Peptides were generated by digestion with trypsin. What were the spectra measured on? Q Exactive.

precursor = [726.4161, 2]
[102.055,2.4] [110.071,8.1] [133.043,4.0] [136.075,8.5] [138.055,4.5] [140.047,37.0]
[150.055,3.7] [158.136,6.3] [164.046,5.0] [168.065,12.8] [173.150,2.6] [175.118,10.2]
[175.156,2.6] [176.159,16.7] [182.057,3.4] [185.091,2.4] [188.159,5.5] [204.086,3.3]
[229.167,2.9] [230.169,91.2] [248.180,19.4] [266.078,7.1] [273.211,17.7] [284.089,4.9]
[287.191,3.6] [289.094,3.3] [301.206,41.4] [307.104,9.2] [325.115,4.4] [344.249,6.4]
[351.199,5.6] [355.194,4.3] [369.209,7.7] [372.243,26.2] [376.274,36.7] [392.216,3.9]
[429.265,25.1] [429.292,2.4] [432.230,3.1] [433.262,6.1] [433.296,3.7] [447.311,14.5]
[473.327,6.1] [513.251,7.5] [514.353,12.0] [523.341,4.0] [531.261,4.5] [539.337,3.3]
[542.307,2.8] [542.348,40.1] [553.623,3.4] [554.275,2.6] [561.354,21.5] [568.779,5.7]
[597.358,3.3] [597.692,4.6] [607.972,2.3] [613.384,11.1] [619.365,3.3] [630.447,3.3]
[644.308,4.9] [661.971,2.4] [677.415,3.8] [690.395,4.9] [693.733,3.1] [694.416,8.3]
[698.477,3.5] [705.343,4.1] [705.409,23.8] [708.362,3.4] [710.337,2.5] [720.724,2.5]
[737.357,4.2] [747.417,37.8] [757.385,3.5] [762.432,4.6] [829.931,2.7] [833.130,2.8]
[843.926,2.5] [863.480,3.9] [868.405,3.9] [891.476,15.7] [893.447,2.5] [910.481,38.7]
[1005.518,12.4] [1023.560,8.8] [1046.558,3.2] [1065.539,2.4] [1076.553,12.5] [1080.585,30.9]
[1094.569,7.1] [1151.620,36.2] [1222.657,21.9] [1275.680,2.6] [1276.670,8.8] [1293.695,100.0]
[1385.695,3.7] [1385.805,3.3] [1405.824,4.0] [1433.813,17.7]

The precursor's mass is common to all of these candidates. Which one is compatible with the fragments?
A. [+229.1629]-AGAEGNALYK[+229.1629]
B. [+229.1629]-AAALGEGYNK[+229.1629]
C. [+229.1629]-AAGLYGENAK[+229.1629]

Answer: C, [+229.1629]-AAGLYGENAK[+229.1629]. Tally of matched b and y ions: 7 for A, 7 for B and 18 for C.

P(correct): 99%
Peak labels:
376.274	y(1)+
447.311	y(2)+
561.354	y(3)+
690.395	y(4)+
747.417	y(5)+
910.481	y(6)+
1023.560	y(7)+
1080.585	y(8)+
1151.620	y(9)+
301.206	b(1)+
372.243	b(2)+
429.265	b(3)+
542.348	b(4)+
705.409	b(5)+
762.432	b(6)+
891.476	b(7)+
1005.518	b(8)+
1076.553	b(9)+
893.447	y(6)-NH3+
273.211	a(1)+
344.249	a(2)+
514.353	a(4)+
677.415	a(5)+
863.480	a(7)+
102.055	Imm-E
136.075	Imm-Y
230.169	intact tag